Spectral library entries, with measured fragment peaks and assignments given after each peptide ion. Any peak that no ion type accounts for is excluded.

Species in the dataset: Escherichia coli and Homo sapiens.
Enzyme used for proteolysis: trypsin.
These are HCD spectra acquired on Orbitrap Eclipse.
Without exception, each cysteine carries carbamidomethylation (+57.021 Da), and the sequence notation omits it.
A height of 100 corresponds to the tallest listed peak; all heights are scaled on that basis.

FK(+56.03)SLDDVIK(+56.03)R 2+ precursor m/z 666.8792
120.081 37 immonium F
173.128 7 internal SL-CO
175.119 18 y1
201.123 6 internal SL
229.118 3 internal LD
315.170 6 b2-NH3
332.197 26 b2
359.240 6 y2
385.245 4 internal K(+56.03)SL
401.218 3 b3-H2O
419.229 13 b3
472.325 7 y3
571.393 11 y4
593.345 4 y9^2+
686.420 13 y5
801.447 20 y6
914.530 19 y7
983.551 4 y8-H2O
1001.562 100 y8
P(correct): 90%